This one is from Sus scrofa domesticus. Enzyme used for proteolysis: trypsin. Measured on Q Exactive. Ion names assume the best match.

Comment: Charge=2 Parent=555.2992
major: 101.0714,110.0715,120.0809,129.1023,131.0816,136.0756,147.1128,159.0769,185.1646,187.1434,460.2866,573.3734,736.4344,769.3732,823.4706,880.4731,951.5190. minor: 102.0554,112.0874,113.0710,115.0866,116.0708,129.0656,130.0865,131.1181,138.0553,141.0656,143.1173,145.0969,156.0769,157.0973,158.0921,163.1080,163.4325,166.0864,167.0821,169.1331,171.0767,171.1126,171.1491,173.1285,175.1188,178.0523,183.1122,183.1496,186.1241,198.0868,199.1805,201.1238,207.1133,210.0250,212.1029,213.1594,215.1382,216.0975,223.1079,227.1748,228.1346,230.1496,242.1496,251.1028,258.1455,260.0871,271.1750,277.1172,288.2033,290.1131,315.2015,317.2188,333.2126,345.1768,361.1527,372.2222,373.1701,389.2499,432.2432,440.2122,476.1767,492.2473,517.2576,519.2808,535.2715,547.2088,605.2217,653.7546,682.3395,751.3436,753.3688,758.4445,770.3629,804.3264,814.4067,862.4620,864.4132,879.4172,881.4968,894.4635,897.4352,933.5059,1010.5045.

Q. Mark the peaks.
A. {"y1 +R": 175.12, "y2 +L": 288.20, "y3 +T": 389.25, "y4 +A": 460.29, "y5 +I": 573.37, "y6 +Y": 736.43, "y7 +S": 823.47, "y8 +G": 880.47, "y9 +A": 951.52, "b2 +AS": 159.08, "y1-NH3": 158.09, "y2-NH3": 271.18, "y3-NH3": 372.22, "y8-H2O": 862.46, "y9-H2O": 933.51, "b2-H2O": 141.07, "b3-H2O": 212.10, "a2": 131.08, "int(SAG-H2O)": 198.09, "int(SAG)": 216.10, "immonium R-NH3": 112.09, "immonium Y": 136.08}

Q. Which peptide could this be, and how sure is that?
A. {"ASAGSYIATLR": "99%"}

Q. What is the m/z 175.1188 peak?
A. m/z: 175.1188 | Ion: y1 | Description: the last residue (R), charge 1+